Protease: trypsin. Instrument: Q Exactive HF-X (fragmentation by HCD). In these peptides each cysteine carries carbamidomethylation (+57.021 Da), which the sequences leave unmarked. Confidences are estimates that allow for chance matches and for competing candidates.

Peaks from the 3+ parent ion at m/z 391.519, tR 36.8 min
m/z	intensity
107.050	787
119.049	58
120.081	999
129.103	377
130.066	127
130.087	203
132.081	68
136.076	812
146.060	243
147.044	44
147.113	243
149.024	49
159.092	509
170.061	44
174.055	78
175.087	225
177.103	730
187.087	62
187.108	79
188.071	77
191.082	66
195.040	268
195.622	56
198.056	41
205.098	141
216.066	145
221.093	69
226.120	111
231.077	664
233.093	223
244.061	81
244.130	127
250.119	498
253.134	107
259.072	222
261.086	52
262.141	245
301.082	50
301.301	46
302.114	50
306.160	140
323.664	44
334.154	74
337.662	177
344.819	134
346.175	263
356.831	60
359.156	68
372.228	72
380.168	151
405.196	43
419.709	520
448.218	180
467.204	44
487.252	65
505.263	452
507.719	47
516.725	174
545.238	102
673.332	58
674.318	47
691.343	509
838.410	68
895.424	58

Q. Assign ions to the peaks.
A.
- immonium F, 120.081
- y1-18, 129.103
- y1-17, 130.087
- immonium Y, 136.076
- y1, 147.113
- immonium W, 159.092
- GF-28 internal, 177.103
- y3-17^2+, 187.108
- y3^2+, 195.622
- GF internal, 205.098
- YG internal, 221.093
- y2-18, 244.130
- a2, 250.119
- y4^2+, 253.134
- b2-17, 261.086
- y2, 262.141
- WD internal, 302.114
- FW-28 internal, 306.160
- FW internal, 334.154
- y5-17^2+, 337.662
- y5^2+, 346.175
- DKD internal, 359.156
- y3-18, 372.228
- y6^2+, 419.709
- y7^2+, 448.218
- y4-18, 487.252
- y4, 505.263
- WDKD internal, 545.238
- y5-18, 673.332
- y5-17, 674.318
- y5, 691.343
- y6, 838.410
- y7, 895.424

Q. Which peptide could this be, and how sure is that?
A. NYGFWDKDK
ID confidence: 0.99

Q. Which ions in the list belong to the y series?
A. y1, y2, y3, y4, y5, y6 and y7.

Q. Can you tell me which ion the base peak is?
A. The peak at m/z 120.081 belongs to immonium F, i.e. the immonium ion of phenylalanine.

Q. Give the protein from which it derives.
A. Hyaluronan and proteoglycan link protein 1 (HAPLN1, P10915), residues 237 to 245.